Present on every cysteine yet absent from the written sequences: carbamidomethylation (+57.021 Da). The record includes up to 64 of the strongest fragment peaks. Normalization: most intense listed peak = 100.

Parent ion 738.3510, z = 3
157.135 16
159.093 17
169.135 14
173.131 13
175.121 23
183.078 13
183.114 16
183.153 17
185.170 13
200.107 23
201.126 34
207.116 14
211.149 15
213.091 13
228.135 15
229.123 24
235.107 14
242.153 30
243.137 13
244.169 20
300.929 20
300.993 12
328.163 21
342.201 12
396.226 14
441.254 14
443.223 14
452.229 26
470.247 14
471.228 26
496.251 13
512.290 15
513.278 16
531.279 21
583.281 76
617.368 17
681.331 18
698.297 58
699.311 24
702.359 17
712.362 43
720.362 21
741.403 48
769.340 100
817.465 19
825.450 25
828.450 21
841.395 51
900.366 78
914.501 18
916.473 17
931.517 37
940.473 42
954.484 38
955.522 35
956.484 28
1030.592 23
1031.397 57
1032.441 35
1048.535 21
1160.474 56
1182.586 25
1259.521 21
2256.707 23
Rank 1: AQQLAAELEVEMMADMYNR
ID confidence: 0.99
Mods: none; Theoretical neutral mass: 2211.9963 Da; Precursor mass error: +15.8 ppm; Matched intensity: 38%; Cleavages seen: 14 of 18; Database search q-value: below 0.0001; Protein's organism: Homo sapiens; Observed mass: 2212.031 Da; Order taken from the database: A1-Q2, A6-E7, D15-M16, Y17-N18
Fragment assignments: 175.121 (y1), 183.078 (b2-NH3), 200.107 (b2), 328.163 (b3), 342.201 (int(LEV)), 441.254 (b4), 452.229 (y3), 512.290 (b5), 698.297 (y5), 712.362 (b7), 769.340 (y6), 825.450 (b8), 900.366 (y7), 954.484 (b9), 1031.397 (y8), 1160.474 (y9), 1182.586 (b11), 1259.521 (y10)

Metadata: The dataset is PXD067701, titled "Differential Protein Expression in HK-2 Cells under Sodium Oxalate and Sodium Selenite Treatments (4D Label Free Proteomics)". Taxonomy: Homo sapiens. The sample: strain: HK-2; material: cells. Digestion: trypsin. Precursors were fragmented using HCD; instrument: Q Exactive.